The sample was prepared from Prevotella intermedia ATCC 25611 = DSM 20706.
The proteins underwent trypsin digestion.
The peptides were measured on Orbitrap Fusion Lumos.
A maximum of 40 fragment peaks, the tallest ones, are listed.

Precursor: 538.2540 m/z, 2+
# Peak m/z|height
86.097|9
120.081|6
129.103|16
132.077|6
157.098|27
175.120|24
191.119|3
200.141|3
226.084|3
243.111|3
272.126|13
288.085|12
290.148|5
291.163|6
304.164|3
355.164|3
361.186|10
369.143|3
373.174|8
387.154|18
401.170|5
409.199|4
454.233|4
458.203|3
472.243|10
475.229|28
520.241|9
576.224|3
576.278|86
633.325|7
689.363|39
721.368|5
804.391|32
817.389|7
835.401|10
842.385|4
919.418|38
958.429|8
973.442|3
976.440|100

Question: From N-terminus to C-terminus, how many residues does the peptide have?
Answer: The peptide has 10 residues.

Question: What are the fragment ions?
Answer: 86.097 is Imm-L/I; 129.103 is a2+; 157.098 is b2+; 175.120 is y1+; 272.126 is b3+; 288.085 is int. GDD; 290.148 is y2+; 361.186 is y3+; 369.143 is b4-H2O+; 387.154 is b4+; 401.170 is int. GDDL; 458.203 is y4-NH3+; 475.229 is y4+; 576.278 is y5+; 689.363 is y6+; 804.391 is y7+; 919.418 is y8+; 958.429 is y9-H2O+; 976.440 is y9+

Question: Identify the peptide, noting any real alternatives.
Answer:
- VGDDLTNADR, probability 99%